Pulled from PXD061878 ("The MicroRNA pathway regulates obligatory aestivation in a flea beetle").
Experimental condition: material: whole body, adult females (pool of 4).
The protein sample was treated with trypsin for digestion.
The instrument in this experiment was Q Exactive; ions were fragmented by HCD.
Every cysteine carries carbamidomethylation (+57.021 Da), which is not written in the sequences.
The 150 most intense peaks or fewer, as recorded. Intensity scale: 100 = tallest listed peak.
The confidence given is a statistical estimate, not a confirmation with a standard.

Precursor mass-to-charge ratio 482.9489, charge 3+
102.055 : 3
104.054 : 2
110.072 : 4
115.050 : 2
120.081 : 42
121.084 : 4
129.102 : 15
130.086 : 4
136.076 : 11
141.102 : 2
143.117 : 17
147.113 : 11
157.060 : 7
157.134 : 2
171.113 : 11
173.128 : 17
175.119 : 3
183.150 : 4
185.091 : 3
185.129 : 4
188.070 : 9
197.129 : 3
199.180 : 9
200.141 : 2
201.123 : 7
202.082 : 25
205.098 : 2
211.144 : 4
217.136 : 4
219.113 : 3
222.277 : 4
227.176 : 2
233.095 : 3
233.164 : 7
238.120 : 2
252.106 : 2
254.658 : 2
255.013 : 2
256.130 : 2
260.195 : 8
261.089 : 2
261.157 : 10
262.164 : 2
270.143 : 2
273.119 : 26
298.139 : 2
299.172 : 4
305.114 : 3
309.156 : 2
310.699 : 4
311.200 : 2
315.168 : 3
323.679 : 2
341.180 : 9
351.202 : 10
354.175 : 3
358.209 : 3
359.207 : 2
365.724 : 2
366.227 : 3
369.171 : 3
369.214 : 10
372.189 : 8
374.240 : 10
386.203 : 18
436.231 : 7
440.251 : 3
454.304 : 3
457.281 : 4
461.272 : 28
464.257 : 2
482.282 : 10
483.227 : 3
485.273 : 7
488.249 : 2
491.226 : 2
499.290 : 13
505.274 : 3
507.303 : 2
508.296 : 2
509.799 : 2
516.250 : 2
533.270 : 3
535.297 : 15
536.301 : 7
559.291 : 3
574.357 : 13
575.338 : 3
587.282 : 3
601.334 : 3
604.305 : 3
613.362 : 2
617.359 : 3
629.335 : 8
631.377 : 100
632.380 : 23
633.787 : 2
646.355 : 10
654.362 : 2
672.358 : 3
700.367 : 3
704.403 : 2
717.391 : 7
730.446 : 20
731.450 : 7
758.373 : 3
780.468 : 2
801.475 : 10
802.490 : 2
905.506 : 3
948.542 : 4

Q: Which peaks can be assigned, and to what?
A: 631.377 y6, 120.081 imm(F), 461.272 y4, 273.119 b3, 202.082 b2, 632.380 y6 isotope, 730.446 y7, 386.203 b4, 143.117 int AV-CO, 173.128 int LS-CO, 129.102 y1-H2O, 499.290 b5, 574.357 y5, 171.113 int AV, 147.113 y1, 801.475 y8, 646.355 b6, 374.240 y3, 199.180 int LI-CO, 629.335 b6-NH3, 372.189 int GLSN, 260.195 y2, 731.450 y7 isotope, 717.391 b7, 201.123 int LS, 299.172 int NAL, 185.129 int AL, 948.542 y9, 130.086 y1-NH3, 121.084 imm(F) isotope, 700.367 b7-NH3, 315.168 int LSN, 358.209 a4, 219.113 int FA, 157.134 int AL-CO, 227.176 int LI, 613.362 y6-H2O, 365.724 y7++

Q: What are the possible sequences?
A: SNALIFAVGLSNLK 99%

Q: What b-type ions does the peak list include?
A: b2, b3, b4, b5, b6 and b7.

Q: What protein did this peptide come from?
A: Uncharacterized protein (PSYICH_LOCUS4384, A0A9P0CR35), residues 709 to 722.

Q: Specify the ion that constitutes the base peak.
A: The identity of the m/z 631.377 peak is y6: the last 6 residues (GLSNLK), charge 1+.

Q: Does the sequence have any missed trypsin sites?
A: No site was missed.